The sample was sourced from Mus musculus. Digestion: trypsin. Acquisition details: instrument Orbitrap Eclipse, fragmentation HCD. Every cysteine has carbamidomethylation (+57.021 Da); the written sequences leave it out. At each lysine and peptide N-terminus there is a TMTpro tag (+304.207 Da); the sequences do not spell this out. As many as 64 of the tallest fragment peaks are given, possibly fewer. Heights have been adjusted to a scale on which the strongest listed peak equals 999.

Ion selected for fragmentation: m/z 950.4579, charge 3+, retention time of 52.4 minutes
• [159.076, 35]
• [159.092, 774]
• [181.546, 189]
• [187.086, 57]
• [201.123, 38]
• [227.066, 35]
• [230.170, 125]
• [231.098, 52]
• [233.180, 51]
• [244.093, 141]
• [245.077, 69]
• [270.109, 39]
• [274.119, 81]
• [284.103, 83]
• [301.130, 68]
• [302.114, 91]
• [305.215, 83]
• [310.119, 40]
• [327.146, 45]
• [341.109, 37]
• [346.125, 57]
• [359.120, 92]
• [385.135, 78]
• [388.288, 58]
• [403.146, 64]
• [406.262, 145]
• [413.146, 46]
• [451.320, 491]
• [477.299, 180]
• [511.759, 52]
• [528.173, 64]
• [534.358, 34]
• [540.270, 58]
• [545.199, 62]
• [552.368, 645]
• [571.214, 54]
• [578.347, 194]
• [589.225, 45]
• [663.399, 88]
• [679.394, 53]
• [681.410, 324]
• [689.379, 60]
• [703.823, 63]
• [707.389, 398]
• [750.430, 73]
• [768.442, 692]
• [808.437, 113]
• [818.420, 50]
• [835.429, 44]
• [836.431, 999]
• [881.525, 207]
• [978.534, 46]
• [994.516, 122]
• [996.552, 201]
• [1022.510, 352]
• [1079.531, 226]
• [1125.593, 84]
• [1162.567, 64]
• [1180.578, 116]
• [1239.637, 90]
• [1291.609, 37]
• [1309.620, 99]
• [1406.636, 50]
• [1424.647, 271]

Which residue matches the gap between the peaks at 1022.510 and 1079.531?
The residue mass of glycine (G) is 57.021, which matches the gap of 57.021.

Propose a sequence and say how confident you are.
1) TATEEWGTEDWNEDLSETK | near certain

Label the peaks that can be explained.
836.431 -> b5 | 159.092 -> immonium W | 768.442 -> y4 | 552.368 -> y2 | 451.320 -> y1 | 707.389 -> b4 | 1022.510 -> b6 | 681.410 -> y3 | 1424.647 -> b10 | 1079.531 -> b7 | 881.525 -> y5 | 996.552 -> y6 | 578.347 -> b3 | 477.299 -> b2 | 406.262 -> b1 | 244.093 -> internal-NE | 994.516 -> a6 | 1180.578 -> b8 | 808.437 -> a5 | 1309.620 -> b9 | 359.120 -> internal-NED | 302.114 -> internal-DW | 1239.637 -> y8 | 663.399 -> y3-H2O | 1125.593 -> y7 | 305.215 -> cleaved tag | 274.119 -> internal-DW-CO | 750.430 -> y4-H2O | 245.077 -> internal-ED | 301.130 -> internal-WN | 1162.567 -> b8-H2O | 403.146 -> internal-GTED | 545.199 -> internal-EDWN | 689.379 -> b4-H2O | 346.125 -> internal-TED | 679.394 -> a4 | 231.098 -> internal-TE | 818.420 -> b5-H2O | 1406.636 -> b10-H2O | 978.534 -> y6-H2O | 201.123 -> internal-LS | 1291.609 -> b9-H2O | 341.109 -> internal-NED-H2O | 227.066 -> internal-ED-H2O | 159.076 -> internal-GT | 534.358 -> y2-H2O